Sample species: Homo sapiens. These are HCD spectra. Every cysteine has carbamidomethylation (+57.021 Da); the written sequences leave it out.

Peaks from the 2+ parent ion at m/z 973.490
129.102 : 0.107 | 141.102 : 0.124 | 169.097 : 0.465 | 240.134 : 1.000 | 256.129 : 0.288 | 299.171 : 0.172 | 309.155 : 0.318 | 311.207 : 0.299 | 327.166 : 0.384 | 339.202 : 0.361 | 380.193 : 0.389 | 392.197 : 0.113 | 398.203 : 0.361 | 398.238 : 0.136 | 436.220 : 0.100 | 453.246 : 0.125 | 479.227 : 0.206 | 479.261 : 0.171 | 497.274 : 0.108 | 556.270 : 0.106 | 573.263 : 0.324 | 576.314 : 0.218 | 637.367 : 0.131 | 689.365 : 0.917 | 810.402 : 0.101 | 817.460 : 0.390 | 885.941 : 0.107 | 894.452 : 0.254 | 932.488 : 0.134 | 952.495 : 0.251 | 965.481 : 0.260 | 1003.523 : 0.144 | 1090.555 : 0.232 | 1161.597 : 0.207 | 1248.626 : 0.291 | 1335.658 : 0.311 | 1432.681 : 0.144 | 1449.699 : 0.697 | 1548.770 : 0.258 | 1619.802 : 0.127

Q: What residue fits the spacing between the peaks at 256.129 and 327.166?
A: Spacing 71.037 -> alanine (A), residue mass 71.037.

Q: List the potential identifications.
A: SAPAAVNSSASADKPLSNMK
Confidence in the match: secure

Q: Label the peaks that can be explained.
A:
y3 +NMK: 392.197
y4 +S: 479.227
y6 +PL: 689.365
y7 +K: 817.460
y8 +D: 932.488
y9 +A: 1003.523
y10 +S: 1090.555
y11 +A: 1161.597
y12 +S: 1248.626
y13 +S: 1335.658
y14 +N: 1449.699
y15 +V: 1548.770
y16 +A: 1619.802
y16(2+): 810.402
y18(2+) +PA: 894.452
b3 +SAP: 256.129
b4 +A: 327.166
b5 +A: 398.203
b6 +V: 497.274
y1-H2O: 129.102
y14-NH3: 1432.681
y18-NH3(2+): 885.941
b4-H2O: 309.155
b5-H2O: 380.193
b6-H2O: 479.261
a4: 299.171
int. AP-CO: 141.102
int. AP: 169.097
int. APA: 240.134
int. PAAV: 339.202
int. PAAVN: 453.246

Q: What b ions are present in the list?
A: b3, b4, b5 and b6.

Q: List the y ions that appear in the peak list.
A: y3, y4, y6, y7, y8, y9, y10, y11, y12, y13, y14, y15, y16 and y18.